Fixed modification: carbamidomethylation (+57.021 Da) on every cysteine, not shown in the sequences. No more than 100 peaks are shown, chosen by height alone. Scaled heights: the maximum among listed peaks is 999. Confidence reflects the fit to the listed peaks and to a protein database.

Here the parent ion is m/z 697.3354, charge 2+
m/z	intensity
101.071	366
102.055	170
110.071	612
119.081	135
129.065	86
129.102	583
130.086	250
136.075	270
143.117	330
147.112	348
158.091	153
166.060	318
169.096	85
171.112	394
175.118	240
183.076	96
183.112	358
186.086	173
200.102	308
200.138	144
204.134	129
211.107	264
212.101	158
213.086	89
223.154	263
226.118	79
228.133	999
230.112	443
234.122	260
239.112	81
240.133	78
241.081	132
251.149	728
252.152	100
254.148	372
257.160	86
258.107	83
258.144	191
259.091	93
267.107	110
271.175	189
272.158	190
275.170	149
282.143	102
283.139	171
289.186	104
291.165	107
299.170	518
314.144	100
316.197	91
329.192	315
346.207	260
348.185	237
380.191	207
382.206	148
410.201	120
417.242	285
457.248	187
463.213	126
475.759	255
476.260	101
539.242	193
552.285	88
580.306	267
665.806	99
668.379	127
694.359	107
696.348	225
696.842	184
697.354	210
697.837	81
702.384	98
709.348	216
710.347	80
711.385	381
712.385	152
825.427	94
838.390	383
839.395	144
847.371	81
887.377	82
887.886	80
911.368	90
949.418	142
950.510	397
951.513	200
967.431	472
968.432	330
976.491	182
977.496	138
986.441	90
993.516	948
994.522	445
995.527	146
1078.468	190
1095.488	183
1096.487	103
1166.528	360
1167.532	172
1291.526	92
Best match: LNAQEEEYAAQK
Conf.: 0.99
Not ruled out: none in contention
Modifications: none
Theoretical neutral mass: 1392.6521 Da
Intensity explained: 39%
Backbone bonds with an ion: 10 of 11
Source protein: Rho-associated protein kinase (ROCK1, A0A671XTD3)
Annotated peaks: 228.133 -> b(2), 129.102 -> y(1)-H2O, 299.170 -> b(3), 967.431 -> y(8), 838.390 -> y(7), 101.071 -> imm. Q, 1166.528 -> y(10), 147.112 -> y(1), 968.432 -> y(8) M+1, 417.242 -> y(4), 136.075 -> imm. Y, 580.306 -> y(5), 211.107 -> b(2)-NH3, 346.207 -> y(3), 130.086 -> y(1)-NH3, 709.348 -> y(6), 539.242 -> b(5)-NH3, 258.144 -> y(2)-NH3, 1078.468 -> y(9)-NH3, 271.175 -> a(3), 1095.488 -> y(9), 1167.532 -> y(10) M+1, 102.055 -> imm. E, 275.170 -> y(2), 200.138 -> a(2), 839.395 -> y(7) M+1, 949.418 -> y(8)-H2O, 410.201 -> b(4)-NH3, 1096.487 -> y(9) M+1, 282.143 -> b(3)-NH3, 314.144 -> internal-NAQ, 257.160 -> y(2)-H2O, 710.347 -> y(6) M+1

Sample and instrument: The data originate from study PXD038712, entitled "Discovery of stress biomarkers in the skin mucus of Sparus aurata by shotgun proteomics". Material from Sparus aurata was analysed. Recorded for this sample: material: skin mucus; treatment: hypoxia. Peptides were produced with trypsin as the protease. For these measurements the instrument was Q Exactive.